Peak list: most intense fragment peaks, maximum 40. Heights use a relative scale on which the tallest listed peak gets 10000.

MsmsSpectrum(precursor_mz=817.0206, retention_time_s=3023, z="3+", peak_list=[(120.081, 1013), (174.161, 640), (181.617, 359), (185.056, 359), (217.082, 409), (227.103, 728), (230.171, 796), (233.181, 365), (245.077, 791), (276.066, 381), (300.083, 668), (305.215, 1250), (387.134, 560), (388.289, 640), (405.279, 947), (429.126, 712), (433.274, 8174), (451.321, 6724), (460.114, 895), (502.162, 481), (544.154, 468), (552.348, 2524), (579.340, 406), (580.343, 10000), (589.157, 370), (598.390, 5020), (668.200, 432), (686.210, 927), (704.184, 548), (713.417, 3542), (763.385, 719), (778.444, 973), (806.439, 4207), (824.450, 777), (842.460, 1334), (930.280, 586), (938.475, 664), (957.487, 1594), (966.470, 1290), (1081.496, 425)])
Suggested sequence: [TMTpro]-QFPEC[Carbamidomethyl]DS[Phospho]DEDEDFK[TMTpro] 99%
Chemical formula: C89[13C]14H152N19[15N]4O41PS
Precursor error: +3.0 ppm
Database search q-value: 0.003
Fragment assignments:
Imm-F	120.081
internal DE-CO	217.082
internal PE	227.103
internal DE	245.077
internal C[Carbamidomethyl]D	276.066
intact tag	305.215
internal PEC[Carbamidomethyl]	387.134
a1	405.279
b1	433.274
y1	451.321
internal PEC[Carbamidomethyl]D	502.162
a2	552.348
b2	580.343
y2	598.390
y3	713.417
a4	778.444
b4	806.439
y4-H2O	824.450
y4	842.460
a5	938.475
y5	957.487
b5	966.470
b6	1081.496

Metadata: The sample was taken from Mus musculus. The study tests whether chronic continuous hypoxia (11% oxygen) prevents neurodegeneration in a mouse Parkinson's disease model made by intrastriatal injection of alpha-synuclein preformed fibrils, with alpha-synuclein monomer as the control. Substantia nigra proteomes and phosphoproteomes from four groups (monomer or fibril injection, each under normoxia or hypoxia) were quantified by TMTpro multiplexing. Conditions of this sample: strain: C57BL/6J; material: substantia nigra; extract: phosphopeptide enrichment (Fe-NTA); method: TMTpro multiplex, Orbitrap LC-MS/MS; mixed conditions: alpha-synuclein monomer or preformed fibril injection, normoxia (21% oxygen) or hypoxia (11% oxygen). The peptides result from digestion with trypsin. The method of fragmentation was HCD.